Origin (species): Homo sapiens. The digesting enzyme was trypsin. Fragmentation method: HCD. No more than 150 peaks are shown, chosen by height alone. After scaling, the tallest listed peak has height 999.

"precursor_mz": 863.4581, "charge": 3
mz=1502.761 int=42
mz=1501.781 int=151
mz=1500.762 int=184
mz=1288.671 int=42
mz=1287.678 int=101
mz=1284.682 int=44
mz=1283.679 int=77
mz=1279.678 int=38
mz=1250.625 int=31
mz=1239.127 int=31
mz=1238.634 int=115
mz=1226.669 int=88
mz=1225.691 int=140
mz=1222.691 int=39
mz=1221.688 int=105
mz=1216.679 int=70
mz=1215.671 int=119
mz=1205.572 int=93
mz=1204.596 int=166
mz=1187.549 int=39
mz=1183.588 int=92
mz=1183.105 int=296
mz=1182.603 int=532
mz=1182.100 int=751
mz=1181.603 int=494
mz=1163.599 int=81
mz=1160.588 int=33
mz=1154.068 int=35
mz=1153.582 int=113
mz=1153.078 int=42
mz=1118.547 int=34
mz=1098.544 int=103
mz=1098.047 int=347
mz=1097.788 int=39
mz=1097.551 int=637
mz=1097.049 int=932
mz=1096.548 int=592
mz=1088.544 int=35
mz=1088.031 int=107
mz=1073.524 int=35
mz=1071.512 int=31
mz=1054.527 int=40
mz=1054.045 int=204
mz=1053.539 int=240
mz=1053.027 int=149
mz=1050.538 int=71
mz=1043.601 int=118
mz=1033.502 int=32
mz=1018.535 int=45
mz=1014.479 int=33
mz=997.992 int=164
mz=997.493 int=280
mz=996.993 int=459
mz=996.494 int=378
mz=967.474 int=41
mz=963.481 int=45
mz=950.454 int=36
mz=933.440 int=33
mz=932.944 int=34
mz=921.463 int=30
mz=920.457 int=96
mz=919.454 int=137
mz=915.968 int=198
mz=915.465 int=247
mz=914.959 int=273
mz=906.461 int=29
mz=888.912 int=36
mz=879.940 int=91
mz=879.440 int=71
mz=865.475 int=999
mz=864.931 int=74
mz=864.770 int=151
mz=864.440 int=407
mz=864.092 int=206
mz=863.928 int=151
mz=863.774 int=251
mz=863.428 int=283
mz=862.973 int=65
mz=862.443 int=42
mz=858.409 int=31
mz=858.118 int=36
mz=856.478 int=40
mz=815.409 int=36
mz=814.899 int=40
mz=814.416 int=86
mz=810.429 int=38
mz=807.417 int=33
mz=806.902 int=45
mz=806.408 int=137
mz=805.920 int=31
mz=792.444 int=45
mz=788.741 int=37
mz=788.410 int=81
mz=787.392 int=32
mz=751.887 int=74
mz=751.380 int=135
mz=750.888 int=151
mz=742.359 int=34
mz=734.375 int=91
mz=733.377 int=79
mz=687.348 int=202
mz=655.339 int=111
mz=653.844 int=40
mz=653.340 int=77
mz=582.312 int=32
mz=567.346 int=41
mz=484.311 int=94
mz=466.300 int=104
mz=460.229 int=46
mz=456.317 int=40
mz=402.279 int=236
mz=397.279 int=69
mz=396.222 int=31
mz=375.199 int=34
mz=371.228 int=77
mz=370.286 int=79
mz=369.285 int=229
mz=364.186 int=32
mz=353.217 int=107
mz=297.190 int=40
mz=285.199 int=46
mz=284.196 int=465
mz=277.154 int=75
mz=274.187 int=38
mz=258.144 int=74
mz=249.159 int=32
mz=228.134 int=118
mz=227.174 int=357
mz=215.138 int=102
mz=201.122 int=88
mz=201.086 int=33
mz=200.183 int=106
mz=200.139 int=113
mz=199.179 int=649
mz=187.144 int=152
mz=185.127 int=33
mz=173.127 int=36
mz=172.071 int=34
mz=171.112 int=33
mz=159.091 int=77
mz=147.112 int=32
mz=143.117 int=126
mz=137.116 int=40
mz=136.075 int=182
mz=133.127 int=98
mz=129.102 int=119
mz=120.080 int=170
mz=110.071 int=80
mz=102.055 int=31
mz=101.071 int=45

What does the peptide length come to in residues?
Residues: 23.

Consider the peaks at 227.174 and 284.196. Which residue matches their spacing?
Peak-to-peak difference 57.022; matches glycine (G), residue mass 57.021.

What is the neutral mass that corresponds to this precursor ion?
With 1.00728 as the proton mass, (m/z − 1.00728) × 3 = 2587.352 Da.

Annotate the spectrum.
y(1) 147.112, y(3) 402.279, y(6) 733.377, y(7) 919.454, y(7)^2 460.229, y(8) 1018.535, y(10) 1204.596, y(13) 1500.762, y(13)^2 750.888, y(15)^2 879.440, y(16)^2 914.959, y(17)^2 996.494, y(18)^2 1053.027, y(19)^2 1096.548, y(20)^2 1153.078, y(21)^2 1181.603, b(2) 227.174, b(3) 284.196, b(4) 397.279, b(5) 484.311, y(1)-H2O 129.102, y(10)-NH3 1187.549, y(14)-H2O^2 805.920, y(14)-NH3^2 806.408, y(16)-NH3^2 906.461, y(19)-NH3^2 1088.031, b(5)-H2O 466.300, b(18)-NH3^2 963.481, a(2) 199.179, a(4) 369.285, a(5) 456.317, internal LG-CO 143.117, internal LG 171.112, internal IS-CO 173.127, internal AK 200.139, internal AE 201.086, internal IS 201.122, internal LY-CO 249.159, internal GIS 258.144, internal LY 277.154, internal PAK 297.190, internal SLY 364.186, internal LGIS 371.228, imm. Q 101.071, imm. E 102.055, imm. Y 136.075, imm. W 159.091, a(2) iso1 200.183, b(3) iso1 285.199, a(4) iso1 370.286, y(14)-NH3^2 iso1 806.902, y(15)^2 iso1 879.940, y(16)^2 iso1 915.465, y(16)^2 iso2 915.968, y(7) iso1 920.457, y(7) iso2 921.463, y(17)^2 iso1 996.993, y(17)^2 iso2 997.493, y(17)^2 iso3 997.992, y(19)^2 iso1 1097.049, y(19)^2 iso2 1097.551, y(19)^2 iso3 1098.047, y(20)^2 iso1 1153.582, y(21)^2 iso1 1182.100, y(21)^2 iso2 1182.603, y(21)^2 iso3 1183.105

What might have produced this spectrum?
LLGISLYAEQPAKGEVWSEDVRK
Est. probability: 99%

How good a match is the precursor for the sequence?
We calculate m/z 863.4621, so the error is -4.7 ppm.

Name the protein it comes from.
Mitochondrial intermediate peptidase (MIPEP, Q99797), residues 397 to 419.

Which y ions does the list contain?
y1, y3, y6, y7, y8, y10, y13, y15, y16, y17, y18, y19, y20 and y21.

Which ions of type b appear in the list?
b2, b3, b4 and b5.